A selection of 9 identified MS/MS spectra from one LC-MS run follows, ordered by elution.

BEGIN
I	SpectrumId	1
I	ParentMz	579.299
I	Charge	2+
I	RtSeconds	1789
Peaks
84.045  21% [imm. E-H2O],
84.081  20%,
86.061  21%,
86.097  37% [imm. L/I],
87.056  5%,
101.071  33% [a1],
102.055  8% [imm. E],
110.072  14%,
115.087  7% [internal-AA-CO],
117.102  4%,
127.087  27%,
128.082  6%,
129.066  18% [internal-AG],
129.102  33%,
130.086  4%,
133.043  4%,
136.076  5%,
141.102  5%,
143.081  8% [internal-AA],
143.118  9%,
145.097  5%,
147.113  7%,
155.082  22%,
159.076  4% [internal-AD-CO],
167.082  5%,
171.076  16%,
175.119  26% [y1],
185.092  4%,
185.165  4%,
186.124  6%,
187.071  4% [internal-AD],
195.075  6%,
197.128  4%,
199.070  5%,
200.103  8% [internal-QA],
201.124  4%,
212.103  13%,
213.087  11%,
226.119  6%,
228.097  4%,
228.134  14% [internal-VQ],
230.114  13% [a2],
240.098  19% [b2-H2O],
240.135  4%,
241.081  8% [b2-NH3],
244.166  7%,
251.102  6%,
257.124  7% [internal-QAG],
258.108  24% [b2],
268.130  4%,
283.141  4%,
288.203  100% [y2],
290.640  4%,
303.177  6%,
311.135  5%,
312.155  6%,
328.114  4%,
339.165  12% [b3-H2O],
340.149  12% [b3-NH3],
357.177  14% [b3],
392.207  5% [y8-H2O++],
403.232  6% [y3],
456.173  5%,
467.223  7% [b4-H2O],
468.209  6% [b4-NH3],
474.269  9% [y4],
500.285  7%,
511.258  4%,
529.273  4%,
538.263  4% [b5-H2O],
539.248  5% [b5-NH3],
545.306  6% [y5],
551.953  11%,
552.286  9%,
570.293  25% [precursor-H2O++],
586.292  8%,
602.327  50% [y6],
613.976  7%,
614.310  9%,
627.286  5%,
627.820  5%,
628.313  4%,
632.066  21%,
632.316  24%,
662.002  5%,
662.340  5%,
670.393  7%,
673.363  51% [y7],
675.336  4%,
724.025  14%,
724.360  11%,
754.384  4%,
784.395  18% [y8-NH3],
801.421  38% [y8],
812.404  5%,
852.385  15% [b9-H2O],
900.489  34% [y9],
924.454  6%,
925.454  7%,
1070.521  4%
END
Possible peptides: {"QEVQAGAADIR": "99%"}
Elemental formula: C47H80N16O18
Calculated monoisotopic mass: 1156.5836 Da
Share of listed intensity explained: 57%
Species: Homo sapiens

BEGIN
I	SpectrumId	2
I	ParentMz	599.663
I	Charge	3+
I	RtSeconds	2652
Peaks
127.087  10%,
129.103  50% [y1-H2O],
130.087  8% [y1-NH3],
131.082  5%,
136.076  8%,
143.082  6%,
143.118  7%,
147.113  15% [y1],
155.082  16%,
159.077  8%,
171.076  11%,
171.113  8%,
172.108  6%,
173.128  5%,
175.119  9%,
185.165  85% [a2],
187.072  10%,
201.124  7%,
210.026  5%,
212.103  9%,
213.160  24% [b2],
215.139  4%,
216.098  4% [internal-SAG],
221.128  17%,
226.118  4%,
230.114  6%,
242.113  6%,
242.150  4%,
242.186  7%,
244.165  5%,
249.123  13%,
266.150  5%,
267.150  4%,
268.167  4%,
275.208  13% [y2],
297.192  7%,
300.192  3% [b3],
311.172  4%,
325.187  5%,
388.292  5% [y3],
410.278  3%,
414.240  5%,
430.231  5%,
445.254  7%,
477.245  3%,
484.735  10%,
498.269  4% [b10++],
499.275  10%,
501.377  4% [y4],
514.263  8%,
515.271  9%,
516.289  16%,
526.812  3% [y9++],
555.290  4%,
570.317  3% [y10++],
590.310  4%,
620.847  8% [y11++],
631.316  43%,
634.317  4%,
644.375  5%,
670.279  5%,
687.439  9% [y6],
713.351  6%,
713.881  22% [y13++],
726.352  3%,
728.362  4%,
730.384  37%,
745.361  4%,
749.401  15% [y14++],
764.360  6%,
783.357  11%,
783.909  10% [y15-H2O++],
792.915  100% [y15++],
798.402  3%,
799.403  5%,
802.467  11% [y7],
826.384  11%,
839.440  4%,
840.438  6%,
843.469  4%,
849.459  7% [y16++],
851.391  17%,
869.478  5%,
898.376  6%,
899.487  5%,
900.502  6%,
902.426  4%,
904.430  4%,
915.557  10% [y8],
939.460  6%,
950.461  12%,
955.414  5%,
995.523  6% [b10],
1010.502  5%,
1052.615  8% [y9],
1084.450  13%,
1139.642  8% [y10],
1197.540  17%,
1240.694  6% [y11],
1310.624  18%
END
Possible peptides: {"VISAGETSHLDGEILKK": "99%"}
Elemental formula: C78H133N21O27
Calculated monoisotopic mass: 1795.9680 Da
Share of listed intensity explained: 43%
Species: Homo sapiens

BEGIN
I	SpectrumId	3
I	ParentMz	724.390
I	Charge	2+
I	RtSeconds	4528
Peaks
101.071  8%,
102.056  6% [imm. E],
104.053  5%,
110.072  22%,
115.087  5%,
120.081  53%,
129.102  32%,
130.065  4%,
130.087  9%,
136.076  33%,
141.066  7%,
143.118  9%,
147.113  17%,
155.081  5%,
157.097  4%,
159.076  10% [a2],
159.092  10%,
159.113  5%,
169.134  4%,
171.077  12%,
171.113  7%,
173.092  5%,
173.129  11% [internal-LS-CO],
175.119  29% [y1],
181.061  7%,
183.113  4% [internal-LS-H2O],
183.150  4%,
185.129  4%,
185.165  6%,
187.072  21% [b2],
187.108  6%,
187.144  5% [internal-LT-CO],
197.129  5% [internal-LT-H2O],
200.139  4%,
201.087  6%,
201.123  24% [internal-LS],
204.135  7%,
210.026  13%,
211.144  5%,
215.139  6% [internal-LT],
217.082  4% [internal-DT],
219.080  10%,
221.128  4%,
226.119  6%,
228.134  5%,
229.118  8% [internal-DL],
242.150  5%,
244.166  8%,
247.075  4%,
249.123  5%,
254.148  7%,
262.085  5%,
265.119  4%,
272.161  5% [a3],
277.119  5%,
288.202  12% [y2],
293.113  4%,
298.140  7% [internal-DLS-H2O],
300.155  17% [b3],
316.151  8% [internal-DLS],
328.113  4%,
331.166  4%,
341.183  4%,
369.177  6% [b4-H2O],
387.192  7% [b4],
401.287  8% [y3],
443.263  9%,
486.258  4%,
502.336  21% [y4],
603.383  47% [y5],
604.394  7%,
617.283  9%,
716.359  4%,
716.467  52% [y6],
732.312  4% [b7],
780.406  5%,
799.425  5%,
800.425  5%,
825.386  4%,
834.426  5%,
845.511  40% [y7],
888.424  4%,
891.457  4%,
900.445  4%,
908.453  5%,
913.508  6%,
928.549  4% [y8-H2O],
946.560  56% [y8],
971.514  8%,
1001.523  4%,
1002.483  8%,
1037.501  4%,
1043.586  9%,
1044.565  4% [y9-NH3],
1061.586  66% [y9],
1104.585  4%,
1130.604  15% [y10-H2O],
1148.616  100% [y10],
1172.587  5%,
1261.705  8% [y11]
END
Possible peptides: {"ADLSDTELTTLLR": "99%"}
Elemental formula: C61H106N16O24
Calculated monoisotopic mass: 1446.7566 Da
Share of listed intensity explained: 54%
Species: Homo sapiens

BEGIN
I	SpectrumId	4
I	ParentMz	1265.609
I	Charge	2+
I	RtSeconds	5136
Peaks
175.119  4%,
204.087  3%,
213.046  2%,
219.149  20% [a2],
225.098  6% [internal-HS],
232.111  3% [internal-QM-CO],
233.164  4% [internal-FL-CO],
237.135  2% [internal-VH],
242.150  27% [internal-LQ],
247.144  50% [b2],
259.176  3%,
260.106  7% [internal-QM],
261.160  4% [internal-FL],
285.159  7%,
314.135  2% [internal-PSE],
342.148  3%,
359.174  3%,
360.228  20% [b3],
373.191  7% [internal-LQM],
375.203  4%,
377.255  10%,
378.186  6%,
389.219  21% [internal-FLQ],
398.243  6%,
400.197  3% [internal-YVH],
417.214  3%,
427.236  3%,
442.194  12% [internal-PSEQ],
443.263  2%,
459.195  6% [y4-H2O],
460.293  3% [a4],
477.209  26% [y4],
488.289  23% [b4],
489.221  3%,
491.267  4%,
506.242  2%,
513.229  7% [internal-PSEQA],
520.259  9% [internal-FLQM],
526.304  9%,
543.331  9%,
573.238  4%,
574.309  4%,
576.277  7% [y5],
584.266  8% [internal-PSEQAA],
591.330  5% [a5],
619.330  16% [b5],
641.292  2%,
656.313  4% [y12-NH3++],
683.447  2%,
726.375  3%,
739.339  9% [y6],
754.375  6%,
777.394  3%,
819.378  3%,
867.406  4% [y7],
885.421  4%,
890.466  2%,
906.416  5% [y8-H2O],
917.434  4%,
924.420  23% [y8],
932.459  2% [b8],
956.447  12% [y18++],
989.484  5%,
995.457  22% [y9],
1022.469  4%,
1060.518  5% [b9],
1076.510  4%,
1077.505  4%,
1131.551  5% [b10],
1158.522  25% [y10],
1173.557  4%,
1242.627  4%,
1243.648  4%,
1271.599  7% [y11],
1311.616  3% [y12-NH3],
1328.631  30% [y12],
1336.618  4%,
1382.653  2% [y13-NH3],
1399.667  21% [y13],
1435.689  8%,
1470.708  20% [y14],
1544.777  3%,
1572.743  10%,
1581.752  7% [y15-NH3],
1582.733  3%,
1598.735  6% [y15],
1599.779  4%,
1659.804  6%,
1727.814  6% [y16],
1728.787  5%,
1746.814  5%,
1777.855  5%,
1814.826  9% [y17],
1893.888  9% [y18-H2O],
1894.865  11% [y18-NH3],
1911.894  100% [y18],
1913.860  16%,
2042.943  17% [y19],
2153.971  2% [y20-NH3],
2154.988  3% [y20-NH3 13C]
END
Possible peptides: {"VFLQMPSEQAAGLYAGQYVHSSF": "99%"}
Elemental formula: C116H168N28O34S
Calculated monoisotopic mass: 2529.1998 Da
Share of listed intensity explained: 75%
Species: Homo sapiens

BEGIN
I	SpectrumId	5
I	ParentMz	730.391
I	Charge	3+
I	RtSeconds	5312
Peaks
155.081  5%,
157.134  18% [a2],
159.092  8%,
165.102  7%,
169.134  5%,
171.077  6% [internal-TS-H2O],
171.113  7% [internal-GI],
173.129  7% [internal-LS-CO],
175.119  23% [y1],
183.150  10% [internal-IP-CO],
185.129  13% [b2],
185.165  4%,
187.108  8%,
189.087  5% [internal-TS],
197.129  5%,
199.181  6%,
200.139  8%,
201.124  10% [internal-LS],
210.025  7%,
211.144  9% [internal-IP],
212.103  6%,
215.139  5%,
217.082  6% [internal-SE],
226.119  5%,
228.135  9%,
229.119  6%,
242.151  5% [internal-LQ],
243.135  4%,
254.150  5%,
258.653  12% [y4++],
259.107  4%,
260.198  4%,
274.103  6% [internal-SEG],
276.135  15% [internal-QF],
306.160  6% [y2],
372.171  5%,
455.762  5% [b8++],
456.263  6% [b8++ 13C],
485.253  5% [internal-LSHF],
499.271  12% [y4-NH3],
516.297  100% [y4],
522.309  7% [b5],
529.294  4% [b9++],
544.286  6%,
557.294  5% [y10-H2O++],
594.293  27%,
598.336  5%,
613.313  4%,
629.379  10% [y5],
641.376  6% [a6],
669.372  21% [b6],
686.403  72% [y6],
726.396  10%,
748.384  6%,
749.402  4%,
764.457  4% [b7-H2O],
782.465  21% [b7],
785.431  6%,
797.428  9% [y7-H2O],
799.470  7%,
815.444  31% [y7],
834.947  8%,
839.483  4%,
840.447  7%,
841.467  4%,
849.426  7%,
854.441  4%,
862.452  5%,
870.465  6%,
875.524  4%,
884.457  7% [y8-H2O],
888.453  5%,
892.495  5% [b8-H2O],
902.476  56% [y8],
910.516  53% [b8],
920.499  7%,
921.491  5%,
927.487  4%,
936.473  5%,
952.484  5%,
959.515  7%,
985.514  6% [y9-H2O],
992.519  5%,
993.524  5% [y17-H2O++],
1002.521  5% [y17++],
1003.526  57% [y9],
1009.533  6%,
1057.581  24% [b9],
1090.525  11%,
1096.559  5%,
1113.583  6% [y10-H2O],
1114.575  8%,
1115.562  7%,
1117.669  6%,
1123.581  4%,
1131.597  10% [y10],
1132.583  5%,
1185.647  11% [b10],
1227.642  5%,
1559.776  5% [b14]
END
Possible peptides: {"ALLSHFLQFQTSEGIPIMR at M+1": "90%"}
Elemental formula: C100H158N26O27S
Calculated monoisotopic mass: 2187.1510 Da
Share of listed intensity explained: 68%
Species: Homo sapiens

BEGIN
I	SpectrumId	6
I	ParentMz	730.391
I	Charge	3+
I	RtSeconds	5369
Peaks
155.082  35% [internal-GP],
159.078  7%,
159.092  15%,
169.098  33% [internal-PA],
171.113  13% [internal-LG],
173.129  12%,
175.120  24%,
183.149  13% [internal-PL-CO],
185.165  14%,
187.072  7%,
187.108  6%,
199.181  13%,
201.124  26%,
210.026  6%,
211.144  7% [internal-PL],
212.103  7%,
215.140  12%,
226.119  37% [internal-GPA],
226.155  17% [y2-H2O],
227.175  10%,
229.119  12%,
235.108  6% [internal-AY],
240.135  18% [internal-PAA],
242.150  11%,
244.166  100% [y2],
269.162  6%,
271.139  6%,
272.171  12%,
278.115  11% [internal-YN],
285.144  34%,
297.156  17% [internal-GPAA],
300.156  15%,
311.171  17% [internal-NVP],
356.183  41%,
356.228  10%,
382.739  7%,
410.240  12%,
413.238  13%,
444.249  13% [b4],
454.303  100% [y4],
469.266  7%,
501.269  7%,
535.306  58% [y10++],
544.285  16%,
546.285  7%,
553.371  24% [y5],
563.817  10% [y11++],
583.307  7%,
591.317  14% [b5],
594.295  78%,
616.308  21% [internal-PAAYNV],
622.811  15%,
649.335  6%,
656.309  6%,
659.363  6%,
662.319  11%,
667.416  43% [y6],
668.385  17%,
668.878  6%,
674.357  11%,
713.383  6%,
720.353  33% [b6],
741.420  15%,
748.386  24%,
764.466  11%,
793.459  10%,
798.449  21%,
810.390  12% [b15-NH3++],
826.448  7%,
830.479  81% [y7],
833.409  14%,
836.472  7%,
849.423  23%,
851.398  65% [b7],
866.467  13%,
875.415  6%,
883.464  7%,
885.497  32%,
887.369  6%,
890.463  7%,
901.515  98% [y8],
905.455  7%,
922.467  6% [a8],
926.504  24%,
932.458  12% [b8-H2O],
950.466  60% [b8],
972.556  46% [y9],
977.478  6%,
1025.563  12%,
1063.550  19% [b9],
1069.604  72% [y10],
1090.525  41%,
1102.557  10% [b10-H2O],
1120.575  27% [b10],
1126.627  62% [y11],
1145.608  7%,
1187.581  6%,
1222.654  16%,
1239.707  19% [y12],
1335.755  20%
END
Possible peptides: {"SDKLFEMVLGPAAYNVPLPK": "99%"}
Elemental formula: C102H161N23O28S
Calculated monoisotopic mass: 2188.1602 Da
Share of listed intensity explained: 58%
Species: Homo sapiens

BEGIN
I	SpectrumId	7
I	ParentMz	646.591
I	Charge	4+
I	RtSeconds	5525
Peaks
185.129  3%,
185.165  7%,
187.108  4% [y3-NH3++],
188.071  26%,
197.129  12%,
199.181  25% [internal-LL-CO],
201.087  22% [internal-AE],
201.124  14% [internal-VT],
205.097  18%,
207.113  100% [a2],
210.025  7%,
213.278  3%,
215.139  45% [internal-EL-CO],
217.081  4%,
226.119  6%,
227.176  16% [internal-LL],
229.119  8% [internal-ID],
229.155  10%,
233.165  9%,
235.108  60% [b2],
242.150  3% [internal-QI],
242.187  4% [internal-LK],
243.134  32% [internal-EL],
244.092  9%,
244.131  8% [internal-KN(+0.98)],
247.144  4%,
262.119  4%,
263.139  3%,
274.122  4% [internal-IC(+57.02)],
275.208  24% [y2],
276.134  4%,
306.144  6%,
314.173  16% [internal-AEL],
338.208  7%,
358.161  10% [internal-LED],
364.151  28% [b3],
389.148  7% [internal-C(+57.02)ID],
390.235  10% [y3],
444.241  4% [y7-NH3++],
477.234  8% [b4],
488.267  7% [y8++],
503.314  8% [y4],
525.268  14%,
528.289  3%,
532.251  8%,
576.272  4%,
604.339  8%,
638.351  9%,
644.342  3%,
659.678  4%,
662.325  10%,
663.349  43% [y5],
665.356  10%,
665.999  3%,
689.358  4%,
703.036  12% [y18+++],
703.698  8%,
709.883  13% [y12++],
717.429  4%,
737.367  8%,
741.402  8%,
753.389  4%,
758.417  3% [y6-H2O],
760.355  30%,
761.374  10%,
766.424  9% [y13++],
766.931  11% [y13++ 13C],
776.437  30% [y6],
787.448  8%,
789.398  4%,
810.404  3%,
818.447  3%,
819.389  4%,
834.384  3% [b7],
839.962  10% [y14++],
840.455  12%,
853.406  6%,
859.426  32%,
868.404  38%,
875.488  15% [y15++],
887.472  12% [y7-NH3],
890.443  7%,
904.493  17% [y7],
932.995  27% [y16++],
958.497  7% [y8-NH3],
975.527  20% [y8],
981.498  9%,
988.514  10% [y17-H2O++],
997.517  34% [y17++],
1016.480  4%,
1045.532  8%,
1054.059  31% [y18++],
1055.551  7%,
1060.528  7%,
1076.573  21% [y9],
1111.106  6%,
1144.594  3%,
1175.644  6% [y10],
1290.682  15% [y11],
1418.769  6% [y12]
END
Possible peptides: {"YAELLEDAFLKN(+0.98)VTAQIC(+57.02)IDKK": "99%"}
Elemental formula: C116H187N27O37S
Calculated monoisotopic mass: 2582.3302 Da
Share of listed intensity explained: 64%
Species: Homo sapiens

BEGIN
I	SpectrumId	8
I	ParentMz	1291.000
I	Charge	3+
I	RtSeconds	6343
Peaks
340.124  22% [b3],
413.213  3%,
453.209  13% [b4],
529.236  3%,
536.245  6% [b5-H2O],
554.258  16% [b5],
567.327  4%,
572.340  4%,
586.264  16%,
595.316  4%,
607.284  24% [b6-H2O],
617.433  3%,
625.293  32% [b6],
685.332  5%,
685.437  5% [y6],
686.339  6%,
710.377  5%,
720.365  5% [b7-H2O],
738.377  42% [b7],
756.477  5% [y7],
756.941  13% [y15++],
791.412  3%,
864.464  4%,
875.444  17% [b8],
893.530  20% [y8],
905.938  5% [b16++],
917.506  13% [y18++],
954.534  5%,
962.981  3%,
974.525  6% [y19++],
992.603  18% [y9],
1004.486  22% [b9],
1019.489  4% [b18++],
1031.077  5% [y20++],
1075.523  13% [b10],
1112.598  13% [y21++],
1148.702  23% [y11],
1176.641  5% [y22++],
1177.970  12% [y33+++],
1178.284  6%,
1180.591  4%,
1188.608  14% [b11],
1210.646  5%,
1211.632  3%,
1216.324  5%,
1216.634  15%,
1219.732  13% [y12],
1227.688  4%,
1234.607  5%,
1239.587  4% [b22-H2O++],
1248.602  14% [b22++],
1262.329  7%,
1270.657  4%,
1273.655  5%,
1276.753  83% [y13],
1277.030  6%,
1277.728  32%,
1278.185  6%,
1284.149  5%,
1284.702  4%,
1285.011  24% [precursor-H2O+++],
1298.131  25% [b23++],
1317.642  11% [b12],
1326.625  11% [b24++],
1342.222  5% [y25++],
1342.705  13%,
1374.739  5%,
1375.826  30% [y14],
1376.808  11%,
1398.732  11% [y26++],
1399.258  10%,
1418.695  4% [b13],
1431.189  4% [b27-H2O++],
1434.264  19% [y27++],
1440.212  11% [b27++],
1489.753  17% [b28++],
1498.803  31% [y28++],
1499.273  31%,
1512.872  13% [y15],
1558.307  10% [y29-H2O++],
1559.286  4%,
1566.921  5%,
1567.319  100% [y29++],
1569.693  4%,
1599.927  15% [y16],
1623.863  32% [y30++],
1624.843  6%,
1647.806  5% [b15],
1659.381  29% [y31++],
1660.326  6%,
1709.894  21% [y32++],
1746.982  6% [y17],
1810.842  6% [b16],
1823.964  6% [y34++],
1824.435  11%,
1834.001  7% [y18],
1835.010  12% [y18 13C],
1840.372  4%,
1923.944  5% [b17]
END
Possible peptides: {"SHN(+0.98)LTAIHEALETTQYLNSFSHVGAGVVHAINAIVR": "99%"}
Elemental formula: C171H268N50O53
Calculated monoisotopic mass: 3869.9813 Da
Share of listed intensity explained: 76%
Species: Homo sapiens

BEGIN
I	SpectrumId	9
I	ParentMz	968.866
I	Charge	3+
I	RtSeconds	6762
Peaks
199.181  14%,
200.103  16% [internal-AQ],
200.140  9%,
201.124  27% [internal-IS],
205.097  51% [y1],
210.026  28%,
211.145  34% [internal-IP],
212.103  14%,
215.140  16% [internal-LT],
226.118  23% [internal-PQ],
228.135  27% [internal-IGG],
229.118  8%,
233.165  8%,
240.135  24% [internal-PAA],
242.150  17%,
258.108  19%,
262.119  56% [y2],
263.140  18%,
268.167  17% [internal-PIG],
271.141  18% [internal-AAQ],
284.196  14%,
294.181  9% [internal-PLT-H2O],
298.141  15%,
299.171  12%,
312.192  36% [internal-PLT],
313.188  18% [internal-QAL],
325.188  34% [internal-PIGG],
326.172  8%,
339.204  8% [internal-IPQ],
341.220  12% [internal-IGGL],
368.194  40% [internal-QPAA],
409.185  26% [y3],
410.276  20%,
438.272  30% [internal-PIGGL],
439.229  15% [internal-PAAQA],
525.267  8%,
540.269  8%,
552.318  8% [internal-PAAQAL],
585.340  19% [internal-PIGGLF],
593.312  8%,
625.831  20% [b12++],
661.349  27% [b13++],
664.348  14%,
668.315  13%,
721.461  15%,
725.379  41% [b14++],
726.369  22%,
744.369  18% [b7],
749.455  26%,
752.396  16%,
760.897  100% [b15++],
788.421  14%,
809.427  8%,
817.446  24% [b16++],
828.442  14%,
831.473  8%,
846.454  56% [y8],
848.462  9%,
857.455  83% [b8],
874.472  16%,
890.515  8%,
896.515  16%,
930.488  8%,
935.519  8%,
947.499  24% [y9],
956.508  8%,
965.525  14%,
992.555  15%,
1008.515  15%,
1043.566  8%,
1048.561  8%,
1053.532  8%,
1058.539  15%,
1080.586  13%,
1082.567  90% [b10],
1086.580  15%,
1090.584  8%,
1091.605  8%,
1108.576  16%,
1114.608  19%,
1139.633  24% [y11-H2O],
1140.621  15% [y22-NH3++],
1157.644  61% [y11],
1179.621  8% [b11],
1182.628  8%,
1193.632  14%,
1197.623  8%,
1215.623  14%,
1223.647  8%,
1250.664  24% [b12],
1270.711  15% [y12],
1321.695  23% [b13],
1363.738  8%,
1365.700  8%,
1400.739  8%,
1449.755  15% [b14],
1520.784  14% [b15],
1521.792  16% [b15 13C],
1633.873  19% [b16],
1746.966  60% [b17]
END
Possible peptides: {"AYTAISHIPQPAAQALLPLTPIGGLFGW at M+1": "90%"}
Elemental formula: C139H211N33O35
Calculated monoisotopic mass: 2902.5745 Da
Share of listed intensity explained: 66%
Species: Homo sapiens

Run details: Sample source (organism): Homo sapiens. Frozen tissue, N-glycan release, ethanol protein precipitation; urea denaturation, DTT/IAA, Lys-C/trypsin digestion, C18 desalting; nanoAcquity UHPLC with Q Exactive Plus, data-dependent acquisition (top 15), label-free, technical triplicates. Sample conditions: material: lung tissue; clinical group: adjacent non-malignant lung tissue; method: nanoLC-MS/MS, Q Exactive Plus, data-dependent, label-free. The method of fragmentation was HCD.